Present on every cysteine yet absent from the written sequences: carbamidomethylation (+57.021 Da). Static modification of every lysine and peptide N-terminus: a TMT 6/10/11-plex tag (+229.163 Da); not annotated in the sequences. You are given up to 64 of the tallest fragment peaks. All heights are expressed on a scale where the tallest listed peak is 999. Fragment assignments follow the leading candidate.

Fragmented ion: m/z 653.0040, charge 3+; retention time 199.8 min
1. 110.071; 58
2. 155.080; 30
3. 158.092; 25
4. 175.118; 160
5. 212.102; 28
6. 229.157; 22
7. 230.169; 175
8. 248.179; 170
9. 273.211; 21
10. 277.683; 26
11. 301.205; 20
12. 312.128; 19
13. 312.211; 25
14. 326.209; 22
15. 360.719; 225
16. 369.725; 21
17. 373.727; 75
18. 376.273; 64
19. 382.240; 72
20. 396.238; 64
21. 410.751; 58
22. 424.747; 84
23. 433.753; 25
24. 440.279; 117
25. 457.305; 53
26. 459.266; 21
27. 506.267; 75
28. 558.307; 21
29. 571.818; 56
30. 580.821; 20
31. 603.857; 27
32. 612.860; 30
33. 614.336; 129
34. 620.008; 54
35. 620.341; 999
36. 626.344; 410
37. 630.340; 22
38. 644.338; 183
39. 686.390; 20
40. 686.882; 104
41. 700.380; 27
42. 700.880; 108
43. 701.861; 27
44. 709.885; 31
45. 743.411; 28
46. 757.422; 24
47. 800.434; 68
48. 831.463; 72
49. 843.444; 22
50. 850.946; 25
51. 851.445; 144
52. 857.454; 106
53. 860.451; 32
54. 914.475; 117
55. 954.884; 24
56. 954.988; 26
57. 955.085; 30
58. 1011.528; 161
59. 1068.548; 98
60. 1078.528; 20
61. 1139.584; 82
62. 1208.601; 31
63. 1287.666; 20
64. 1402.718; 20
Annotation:
  155.080 internal-GP
  158.092 y1-NH3
  175.118 y1
  212.102 internal-GPG
  229.157 b2++
  230.169 intact tag
  273.211 a1
  277.683 b3++
  301.205 b1
  326.209 b4++
  360.719 b5-H3PO4++
  396.238 b6-H3PO4++
  424.747 b7-H3PO4++
  440.279 b2-NH3
  457.305 b2
  459.266 y4
  506.267 y12++
  620.341 precursor-H3PO4+++
  644.338 b14-H3PO4++
  686.390 y7
  700.880 b15-H3PO4++
  701.861 y17-H3PO4++
  743.411 y8
  757.422 b16-H3PO4++
  800.434 y9
  857.454 y10
  914.475 y11
  1011.528 y12
  1068.548 y13
  1139.584 y14
  1208.601 y15-H3PO4
  1287.666 b14-H3PO4
  1402.718 y17-H3PO4
Possible sequences:
1) ARPPS(+79.97)AGPGGGGGGILGNR (0.99)
Mods: phosphorylation on S5 | Mass error: +0.4 ppm | Matched intensity: 63% | Bonds covered: 14 of 18 | Residues whose order the peaks leave open: G13-I15, L16-N18

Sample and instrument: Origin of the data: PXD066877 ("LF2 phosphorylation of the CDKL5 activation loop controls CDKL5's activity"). Derived from Chlamydomonas reinhardtii. Recorded for this sample: method: TMT 6-plex, Q Exactive Plus. The digestion used trypsin. Fragmentation | HCD.